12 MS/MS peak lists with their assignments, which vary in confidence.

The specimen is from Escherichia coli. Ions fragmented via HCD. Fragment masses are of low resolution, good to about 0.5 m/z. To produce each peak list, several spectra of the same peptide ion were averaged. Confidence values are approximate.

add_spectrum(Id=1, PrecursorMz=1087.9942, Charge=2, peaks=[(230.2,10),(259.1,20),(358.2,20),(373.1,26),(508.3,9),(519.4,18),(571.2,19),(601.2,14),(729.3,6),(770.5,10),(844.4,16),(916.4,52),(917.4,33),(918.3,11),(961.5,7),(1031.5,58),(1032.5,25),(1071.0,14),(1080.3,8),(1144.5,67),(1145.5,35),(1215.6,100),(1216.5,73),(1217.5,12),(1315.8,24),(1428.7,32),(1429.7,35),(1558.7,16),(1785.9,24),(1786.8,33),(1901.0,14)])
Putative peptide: QFNPMENVALDFSYEQSR
How sure: 0.90
Annotated peaks: 519.4 [y4], 916.4 [y7 +FSY], 1144.5 [y9 +LD], 1215.6 [y10 +A], 1428.7 [y12 +NV], 1785.9 [y15 +PME], 770.5 [y13-H2O++], 259.1 [b2-NH3], 373.1 [b3-NH3], 601.2 [b5-NH3], 729.3 [b6-H2O], 844.4 [b7-NH3], 1031.5 [y8 or b9], 917.4 [y7 M+1], 1145.5 [y9 M+1], 1216.5 [y10 M+1], 1429.7 [y12 M+1]

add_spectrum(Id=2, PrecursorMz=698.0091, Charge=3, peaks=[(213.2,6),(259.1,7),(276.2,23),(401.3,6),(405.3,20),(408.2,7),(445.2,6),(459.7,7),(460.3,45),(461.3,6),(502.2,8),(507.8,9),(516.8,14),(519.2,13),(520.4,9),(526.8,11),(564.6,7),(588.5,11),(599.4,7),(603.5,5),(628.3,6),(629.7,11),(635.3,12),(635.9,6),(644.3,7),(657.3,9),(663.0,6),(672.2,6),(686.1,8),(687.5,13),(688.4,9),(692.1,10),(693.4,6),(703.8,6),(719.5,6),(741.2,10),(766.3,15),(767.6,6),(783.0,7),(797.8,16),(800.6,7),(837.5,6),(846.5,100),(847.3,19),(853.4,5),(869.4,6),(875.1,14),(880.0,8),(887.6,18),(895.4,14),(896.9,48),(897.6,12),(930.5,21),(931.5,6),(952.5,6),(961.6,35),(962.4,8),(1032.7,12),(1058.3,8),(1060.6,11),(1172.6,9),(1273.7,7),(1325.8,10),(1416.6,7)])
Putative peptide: GLETPLRPPVHEMDN(deam)ETR
How sure: 0.99
Annotated peaks: 276.2 [y2 +TR], 405.3 [y3 +E], 635.3 [y5 +DN(deam)], 766.3 [y6 +M], 895.4 [y7 +E], 516.8 [y8++ +H], 741.2 [y12++], 797.8 [y13++ +L], 846.5 [y14++ +P], 896.9 [y15++ +T], 401.3 [b4], 1060.6 [b10], 599.4 [b11++ +H], 259.1 [y2-NH3], 502.2 [y4-H2O], 837.5 [y14-H2O++], 952.5 [y16-H2O++], 961.6 [b9 or y16++], 692.1 [precursor-H2O+++]

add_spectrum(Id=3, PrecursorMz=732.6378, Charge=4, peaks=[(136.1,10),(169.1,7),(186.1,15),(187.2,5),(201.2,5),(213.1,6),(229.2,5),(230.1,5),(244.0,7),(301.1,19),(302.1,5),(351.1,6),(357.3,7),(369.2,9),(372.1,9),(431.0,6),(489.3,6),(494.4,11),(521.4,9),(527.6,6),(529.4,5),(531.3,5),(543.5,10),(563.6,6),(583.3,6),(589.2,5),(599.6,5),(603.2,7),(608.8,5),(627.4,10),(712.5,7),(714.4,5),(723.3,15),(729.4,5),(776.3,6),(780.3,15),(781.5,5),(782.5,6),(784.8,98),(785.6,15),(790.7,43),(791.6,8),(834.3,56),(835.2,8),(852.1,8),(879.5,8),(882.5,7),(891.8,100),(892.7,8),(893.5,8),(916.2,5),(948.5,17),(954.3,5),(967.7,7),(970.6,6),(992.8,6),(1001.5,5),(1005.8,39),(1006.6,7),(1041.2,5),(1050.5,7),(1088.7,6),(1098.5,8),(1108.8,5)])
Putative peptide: DAGLMQFAN(deam)GTQIPIGTLGAAISQAKPQK
How sure: 0.90
Annotated peaks: 372.1 [y3 +PQK], 1098.5 [y11], 790.7 [y16++], 244.0 [b3 +DAG], 357.3 [b4 +L], 834.3 [b8], 723.3 [b14++], 780.3 [b15++ +I], 882.5 [y8-NH3], 1005.8 [b21-H2O++], 521.4 [y10++ or y16-H2O+++], 835.2 [b8 M+1]

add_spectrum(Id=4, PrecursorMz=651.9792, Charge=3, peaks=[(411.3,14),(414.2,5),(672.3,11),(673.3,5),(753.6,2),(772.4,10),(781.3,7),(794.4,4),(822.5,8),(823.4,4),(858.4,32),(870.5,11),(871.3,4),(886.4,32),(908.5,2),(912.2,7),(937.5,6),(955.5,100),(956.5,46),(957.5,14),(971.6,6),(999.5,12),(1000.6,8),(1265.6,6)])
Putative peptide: ISVM(ox)GHGMGIPSC(cam)SIYTK
How sure: 0.60
Other candidates: ISVMGHGM(ox)GIPSC(cam)SIYTK, 0.30
Annotated peaks, assuming the first: 411.3 [y3 +YTK], 858.4 [y7], 955.5 [y8 +P], 886.4 [b9], 999.5 [b10 +I], 672.3 [b13++ +PSC(cam)], 772.4 [b15++ +SI], 937.5 [y8-H2O], 912.2 [y17-H2O++], 956.5 [y8 M+1], 1000.6 [b10 M+1]

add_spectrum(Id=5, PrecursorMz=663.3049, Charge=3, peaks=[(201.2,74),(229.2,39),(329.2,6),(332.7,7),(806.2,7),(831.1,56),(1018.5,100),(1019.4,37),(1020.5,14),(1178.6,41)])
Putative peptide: EVVFPTHC(cam)PVC(cam)GSDVER
How sure: 0.90
Annotated peaks: 1018.5 [y9], 1178.6 [y10 +C(cam)], 831.1 [y14++], 229.2 [b2 +EV], 201.2 [a2], 1019.4 [y9 M+1]

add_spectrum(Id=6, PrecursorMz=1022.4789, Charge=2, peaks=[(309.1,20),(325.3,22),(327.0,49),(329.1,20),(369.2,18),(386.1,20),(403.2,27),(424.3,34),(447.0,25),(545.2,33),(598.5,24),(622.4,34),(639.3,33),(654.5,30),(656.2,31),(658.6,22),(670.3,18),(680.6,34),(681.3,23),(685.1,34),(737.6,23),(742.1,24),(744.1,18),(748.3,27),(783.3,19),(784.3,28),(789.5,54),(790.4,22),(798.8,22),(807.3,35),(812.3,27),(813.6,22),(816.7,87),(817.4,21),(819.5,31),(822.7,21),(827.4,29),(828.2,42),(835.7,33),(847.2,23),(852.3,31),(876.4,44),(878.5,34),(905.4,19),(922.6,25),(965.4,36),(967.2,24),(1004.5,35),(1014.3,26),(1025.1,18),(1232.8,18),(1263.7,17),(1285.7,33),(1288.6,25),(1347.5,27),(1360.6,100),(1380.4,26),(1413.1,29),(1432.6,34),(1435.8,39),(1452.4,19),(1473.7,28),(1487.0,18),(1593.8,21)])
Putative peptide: EEVPDNPPN(deam)EIYATAQQK
How sure: 0.90
Annotated peaks: 403.2 [y3 +QQK], 922.6 [y8], 1263.7 [y11 +PN(deam)E], 1360.6 [y12 +P], 878.5 [b8], 905.4 [y8-NH3], 1014.3 [precursor-NH3++]

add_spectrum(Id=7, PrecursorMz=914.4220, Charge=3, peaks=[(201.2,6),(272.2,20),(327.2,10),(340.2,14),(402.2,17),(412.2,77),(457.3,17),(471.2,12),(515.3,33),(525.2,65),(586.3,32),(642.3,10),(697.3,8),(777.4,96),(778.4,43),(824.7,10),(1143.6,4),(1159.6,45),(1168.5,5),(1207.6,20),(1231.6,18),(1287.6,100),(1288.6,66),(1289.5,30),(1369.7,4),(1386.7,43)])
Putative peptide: Q(pyro)GC(cam)TIVQPLDMEVGAGTSHPMTC(cam)LR
How sure: 0.90
Annotated peaks: 777.4 [y6], 1159.6 [y10], 1287.6 [y12 +GA], 1386.7 [y13 +V], 1207.6 [y22++], 272.2 [b5++], 642.3 [b6 +V], 1369.7 [y13-NH3], 412.2 [b4-H2O], 525.2 [b5-H2O], 402.2 [a4], 778.4 [y6 M+1], 1288.6 [y12 M+1]

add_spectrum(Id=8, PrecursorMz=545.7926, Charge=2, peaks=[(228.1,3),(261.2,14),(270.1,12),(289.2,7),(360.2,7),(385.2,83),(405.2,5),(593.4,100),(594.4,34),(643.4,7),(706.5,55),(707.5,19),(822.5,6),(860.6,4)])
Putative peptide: Q(pyro)TGDLYAVLK
How sure: 0.90
Annotated peaks: 593.4 [y5], 706.5 [y6 +L], 270.1 [b3 +Q(pyro)TG], 385.2 [b4 +D], 860.6 [y8-H2O], 643.4 [b6-H2O], 594.4 [y5 M+1], 707.5 [y6 M+1]

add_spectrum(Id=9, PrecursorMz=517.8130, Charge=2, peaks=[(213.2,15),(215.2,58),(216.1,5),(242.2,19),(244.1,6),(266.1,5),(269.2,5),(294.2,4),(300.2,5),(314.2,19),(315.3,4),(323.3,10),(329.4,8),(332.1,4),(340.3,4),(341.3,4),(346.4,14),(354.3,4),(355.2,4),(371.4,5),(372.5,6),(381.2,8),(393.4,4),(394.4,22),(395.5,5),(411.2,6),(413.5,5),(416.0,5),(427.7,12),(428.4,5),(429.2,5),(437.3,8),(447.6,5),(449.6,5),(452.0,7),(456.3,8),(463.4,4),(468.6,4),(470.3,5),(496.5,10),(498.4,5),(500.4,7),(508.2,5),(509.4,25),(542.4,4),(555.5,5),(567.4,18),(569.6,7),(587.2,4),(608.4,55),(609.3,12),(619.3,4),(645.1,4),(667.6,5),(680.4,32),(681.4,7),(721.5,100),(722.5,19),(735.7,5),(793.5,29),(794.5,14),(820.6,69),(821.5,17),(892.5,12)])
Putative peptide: DVVLVDAGL(+6)K
How sure: 0.99
Annotated peaks: 323.3 [y3 +GL(+6)K], 394.4 [y4 +A], 608.4 [y6 +VD], 721.5 [y7 +L], 820.6 [y8 +V], 215.2 [b2 +DV], 314.2 [b3 +V], 498.4 [a5], 395.5 [y4 M+1], 609.3 [y6 M+1], 722.5 [y7 M+1], 821.5 [y8 M+1]

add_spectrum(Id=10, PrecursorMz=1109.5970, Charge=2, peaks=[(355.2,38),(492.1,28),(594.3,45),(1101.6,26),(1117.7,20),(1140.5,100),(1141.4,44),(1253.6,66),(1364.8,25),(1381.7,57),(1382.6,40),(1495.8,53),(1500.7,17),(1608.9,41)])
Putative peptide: IGALQQLLQIYQATSEWQK
How sure: 0.60
Annotated peaks: 1140.5 [y9], 1253.6 [y10 +I], 1381.7 [y11 +Q], 355.2 [b4], 1364.8 [y11-NH3], 594.3 [b6-NH3], 1141.4 [y9 M+1], 1382.6 [y11 M+1]

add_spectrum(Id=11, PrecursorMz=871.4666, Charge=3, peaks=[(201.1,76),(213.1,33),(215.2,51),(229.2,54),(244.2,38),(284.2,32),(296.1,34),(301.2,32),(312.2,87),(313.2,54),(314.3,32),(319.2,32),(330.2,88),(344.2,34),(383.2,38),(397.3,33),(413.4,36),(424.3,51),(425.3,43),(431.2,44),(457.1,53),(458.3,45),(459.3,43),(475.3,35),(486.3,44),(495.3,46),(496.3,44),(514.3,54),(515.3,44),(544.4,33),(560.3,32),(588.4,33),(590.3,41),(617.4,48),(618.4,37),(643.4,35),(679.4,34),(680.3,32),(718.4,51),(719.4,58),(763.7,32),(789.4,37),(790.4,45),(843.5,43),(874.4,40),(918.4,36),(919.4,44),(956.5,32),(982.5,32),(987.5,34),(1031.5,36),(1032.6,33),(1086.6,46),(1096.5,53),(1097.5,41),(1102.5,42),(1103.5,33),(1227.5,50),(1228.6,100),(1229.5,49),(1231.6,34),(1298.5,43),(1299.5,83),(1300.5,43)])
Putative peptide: METLISQALVPVVQALEATGEIN(deam)GK
How sure: 0.99
Annotated peaks: 319.2 [y3 +N(deam)GK], 719.4 [y7], 790.4 [y8 +A], 919.4 [y9 +E], 1231.6 [y12 +QAL], 475.3 [b4], 588.4 [b5 +I], 874.4 [b8 +SQA], 987.5 [b9 +L], 1086.6 [b10 +V], 301.2 [y3-H2O]

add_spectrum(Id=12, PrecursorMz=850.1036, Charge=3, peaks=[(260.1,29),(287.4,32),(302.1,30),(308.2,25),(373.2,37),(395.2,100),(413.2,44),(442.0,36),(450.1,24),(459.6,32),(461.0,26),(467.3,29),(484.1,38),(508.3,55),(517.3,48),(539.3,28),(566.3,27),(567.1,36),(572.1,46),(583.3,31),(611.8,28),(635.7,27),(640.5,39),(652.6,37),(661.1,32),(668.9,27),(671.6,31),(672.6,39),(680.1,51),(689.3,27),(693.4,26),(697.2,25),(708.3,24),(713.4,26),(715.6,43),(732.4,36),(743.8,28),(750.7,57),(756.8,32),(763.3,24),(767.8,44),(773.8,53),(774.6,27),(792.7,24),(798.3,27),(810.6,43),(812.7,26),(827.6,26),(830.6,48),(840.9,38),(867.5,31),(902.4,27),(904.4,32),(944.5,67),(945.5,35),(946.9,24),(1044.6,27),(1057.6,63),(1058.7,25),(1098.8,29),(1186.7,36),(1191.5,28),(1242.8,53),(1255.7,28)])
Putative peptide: Q(pyro)TISLGGC(cam)EIYTGQLNGTEVALLK
How sure: 0.99
Annotated peaks: 260.1 [y2 +LK], 373.2 [y3 +L], 773.8 [y7], 830.6 [y8 +G], 944.5 [y9 +N], 1057.6 [y10 +L], 1242.8 [y12 +GQ], 810.6 [y15++ +IYT], 413.2 [b4], 583.3 [b6 +LG], 640.5 [b7 +G], 308.2 [b3-H2O], 566.3 [b6-NH3], 672.6 [y6 or y13++], 945.5 [y9 M+1], 1058.7 [y10 M+1]